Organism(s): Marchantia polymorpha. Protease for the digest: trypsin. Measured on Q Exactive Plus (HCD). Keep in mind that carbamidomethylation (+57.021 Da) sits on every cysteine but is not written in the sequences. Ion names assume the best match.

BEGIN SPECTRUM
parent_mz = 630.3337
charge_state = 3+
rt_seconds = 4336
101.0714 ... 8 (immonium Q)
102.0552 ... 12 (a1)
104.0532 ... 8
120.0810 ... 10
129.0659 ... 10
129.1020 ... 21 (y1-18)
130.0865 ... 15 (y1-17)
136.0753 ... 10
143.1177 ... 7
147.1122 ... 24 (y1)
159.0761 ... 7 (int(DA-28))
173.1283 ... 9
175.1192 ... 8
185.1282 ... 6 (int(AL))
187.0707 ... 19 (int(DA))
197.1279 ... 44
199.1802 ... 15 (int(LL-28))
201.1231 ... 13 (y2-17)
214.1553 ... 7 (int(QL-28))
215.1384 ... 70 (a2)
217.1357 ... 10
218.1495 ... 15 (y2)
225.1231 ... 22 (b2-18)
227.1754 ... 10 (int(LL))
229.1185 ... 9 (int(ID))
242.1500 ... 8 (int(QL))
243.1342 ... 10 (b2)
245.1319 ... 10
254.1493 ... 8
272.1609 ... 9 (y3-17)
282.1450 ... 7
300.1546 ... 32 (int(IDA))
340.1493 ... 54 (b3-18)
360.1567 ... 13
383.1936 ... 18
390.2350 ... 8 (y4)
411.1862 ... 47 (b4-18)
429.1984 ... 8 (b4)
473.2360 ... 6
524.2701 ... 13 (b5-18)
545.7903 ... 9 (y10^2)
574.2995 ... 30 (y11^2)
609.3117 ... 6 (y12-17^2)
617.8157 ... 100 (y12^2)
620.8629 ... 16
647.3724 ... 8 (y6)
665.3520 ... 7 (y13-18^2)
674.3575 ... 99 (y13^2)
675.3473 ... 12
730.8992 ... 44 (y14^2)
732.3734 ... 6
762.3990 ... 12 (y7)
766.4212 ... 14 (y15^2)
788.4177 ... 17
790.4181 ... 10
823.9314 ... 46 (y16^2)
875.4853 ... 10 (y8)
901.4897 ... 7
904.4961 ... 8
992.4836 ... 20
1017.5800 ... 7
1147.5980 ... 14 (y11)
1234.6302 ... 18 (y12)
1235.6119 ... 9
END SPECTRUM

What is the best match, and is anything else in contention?
- EIDALLSGSQLDKETAAK (secure)

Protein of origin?
Uncharacterized protein (AXG93_1712s1730, A0A176W025), residues 160 to 177 (other genes whose proteins hold it: 1).

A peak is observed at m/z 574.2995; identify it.
Peak m/z 574.2995 -> y11^2: the last 11 residues (GSQLDKETAAK), charge 2+.

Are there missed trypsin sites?
The number of missed sites is 1: after K13.

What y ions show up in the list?
y1, y2, y4, y6, y7, y8, y10, y11, y12, y13, y14, y15 and y16.